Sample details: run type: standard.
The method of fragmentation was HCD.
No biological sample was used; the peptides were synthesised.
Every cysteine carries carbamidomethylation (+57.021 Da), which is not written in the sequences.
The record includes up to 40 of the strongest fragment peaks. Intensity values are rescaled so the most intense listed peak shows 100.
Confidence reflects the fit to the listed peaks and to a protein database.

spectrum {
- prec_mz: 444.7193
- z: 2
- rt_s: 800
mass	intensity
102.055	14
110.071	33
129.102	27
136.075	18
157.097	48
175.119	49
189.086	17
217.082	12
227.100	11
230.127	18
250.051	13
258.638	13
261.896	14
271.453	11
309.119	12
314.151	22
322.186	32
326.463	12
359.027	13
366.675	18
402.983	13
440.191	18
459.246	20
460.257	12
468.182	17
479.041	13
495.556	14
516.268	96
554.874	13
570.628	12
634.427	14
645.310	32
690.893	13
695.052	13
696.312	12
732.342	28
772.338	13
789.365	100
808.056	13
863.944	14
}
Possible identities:
- VGSEGHFR | 99%
PTMs: none
Calculated mass: 887.4250 Da
Explained intensity: 66%
Cleavages seen: 7 of 7
Ion assignments:
175.12 y1
322.19 y2
459.25 y3
516.27 y4
258.64 y4(2+)
645.31 y5
732.34 y6
366.68 y6(2+)
789.37 y7
157.10 b2
314.15 y5-18(2+)
772.34 y7-17
696.31 b7-18
129.10 a2
189.09 int(SE-28)
217.08 int(SE)
102.06 imm E
110.07 imm H